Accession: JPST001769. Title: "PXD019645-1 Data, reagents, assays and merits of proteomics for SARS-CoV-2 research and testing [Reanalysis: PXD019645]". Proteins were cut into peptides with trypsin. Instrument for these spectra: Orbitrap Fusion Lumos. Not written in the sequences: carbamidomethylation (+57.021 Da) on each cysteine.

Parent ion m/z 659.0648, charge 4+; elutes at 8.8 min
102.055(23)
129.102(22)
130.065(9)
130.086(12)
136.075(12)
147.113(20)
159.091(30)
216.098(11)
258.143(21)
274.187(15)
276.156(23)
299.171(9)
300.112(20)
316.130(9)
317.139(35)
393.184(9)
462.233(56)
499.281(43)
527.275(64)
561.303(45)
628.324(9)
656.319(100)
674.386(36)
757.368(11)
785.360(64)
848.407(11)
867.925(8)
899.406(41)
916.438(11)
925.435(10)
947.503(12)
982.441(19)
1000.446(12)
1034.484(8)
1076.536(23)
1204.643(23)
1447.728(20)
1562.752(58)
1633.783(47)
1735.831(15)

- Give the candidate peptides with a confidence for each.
  * CRPLEENTADNEKECIIVWEK | confident, 99%

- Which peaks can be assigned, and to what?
  102.055 → E immonium
129.102 → y1-H2O+
130.086 → y1-NH3+
147.113 → y1+
159.091 → W immonium
216.098 → int(NT)
258.143 → y2-H2O+
276.156 → y2+
300.112 → b2-NH3+
316.130 → int(WE)
317.139 → b2+
393.184 → b6++
462.233 → y3+
499.281 → a4+
527.275 → b4+
561.303 → y4+
628.324 → a5+
656.319 → b5+
674.386 → y5+
757.368 → a6+
785.360 → b6+
867.925 → y14++
899.406 → b7+
916.438 → y15-NH3++
947.503 → y7+
982.441 → b8-H2O+
1000.446 → b8+
1076.536 → y8+
1204.643 → y9+
1447.728 → y11+
1562.752 → y12+
1633.783 → y13+